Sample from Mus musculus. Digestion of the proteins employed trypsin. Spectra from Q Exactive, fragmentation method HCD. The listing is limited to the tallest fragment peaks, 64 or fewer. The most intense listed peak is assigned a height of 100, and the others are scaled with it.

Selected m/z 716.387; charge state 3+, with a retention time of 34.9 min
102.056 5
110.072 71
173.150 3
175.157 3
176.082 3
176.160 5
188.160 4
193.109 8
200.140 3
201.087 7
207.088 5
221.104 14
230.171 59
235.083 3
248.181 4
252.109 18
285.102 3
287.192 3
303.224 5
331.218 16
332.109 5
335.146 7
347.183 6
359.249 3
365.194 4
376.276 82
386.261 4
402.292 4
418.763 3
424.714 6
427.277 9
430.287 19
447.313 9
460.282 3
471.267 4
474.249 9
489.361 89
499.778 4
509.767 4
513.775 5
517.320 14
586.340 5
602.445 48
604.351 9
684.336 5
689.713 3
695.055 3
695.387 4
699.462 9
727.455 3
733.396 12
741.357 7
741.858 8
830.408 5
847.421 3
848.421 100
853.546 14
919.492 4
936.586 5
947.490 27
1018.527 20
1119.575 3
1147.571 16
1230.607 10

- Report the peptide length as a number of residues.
  15 residues long.

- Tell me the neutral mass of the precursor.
  2146.139 Da, the result of (m/z minus 1.00728) times 3.

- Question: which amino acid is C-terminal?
  Lysine [K].

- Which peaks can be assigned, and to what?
  y1 at 376.276, y2 at 489.361, y3 at 602.445, y5 at 853.546, y5++ at 427.277, b1 at 331.218, b2 at 430.287, b3 at 517.320, b4 at 604.351, b5 at 733.396, b6 at 848.421, b7 at 947.490, b8 at 1018.527, b9 at 1147.571, y1-NH3 at 359.249, y4-NH3 at 699.462, y5-NH3++ at 418.763, y6-CH4SO at 936.586, b4-H2O at 586.340, b6-H2O at 830.408, b10-CH4SO at 1230.607, a1 at 303.224, a2 at 402.292, a7 at 919.492, a9 at 1119.575, p-CH4SO+++ at 695.055, int AE at 201.087, int HN at 252.109, int M[+15.9949]H at 285.102, int SED at 332.109, int HNI at 365.194, imm. E at 102.056, imm. H at 110.072, cleaved tag at 230.171, p-CH4SO+++ isotope at 695.387

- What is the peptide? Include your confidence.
  [+229.1629]-TVSSEDVAEM[+15.9949]HNILK[+229.1629] - secure

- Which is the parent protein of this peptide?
  Phosphatidylinositol 5-phosphate 4-kinase type-2 beta (Pip4k2b, Q80XI4), residues 151 to 165.

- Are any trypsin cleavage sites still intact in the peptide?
  No.

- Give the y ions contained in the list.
  y1, y2, y3 and y5.